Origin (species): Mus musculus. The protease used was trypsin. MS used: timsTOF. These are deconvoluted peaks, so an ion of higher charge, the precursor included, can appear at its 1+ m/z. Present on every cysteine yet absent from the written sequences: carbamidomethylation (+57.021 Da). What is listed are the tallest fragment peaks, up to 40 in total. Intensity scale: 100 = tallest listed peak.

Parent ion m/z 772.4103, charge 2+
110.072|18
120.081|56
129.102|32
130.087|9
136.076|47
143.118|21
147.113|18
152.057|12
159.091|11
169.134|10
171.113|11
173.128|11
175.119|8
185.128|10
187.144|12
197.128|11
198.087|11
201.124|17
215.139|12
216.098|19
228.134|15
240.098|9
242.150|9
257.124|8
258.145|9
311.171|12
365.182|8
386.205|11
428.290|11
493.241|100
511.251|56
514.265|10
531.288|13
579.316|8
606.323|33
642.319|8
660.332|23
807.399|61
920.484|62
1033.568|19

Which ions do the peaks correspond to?
- y1 +K, 147.11
- y4 +QQQ, 531.29
- y5 +E, 660.33
- y6 +F, 807.40
- y7 +L, 920.48
- y8 +L, 1033.57
- b5, 511.25
- y1-H2O, 129.10
- y1-NH3, 130.09
- y2-NH3, 258.15
- y3-NH3, 386.21
- y4-NH3, 514.27
- y5-H2O, 642.32
- b5-H2O, 493.24
- b6-H2O, 606.32
- internal-AL, 185.13
- internal-TL-CO, 187.14
- internal-TL-H2O, 197.13
- internal-NT-H2O, 198.09
- internal-TL, 215.14
- internal-NT, 216.10
- internal-LN, 228.13
- internal-QQ, 257.12
- immonium F, 120.08

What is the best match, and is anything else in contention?
(pyro)-QALNTLLFEQQQK
How sure: 0.99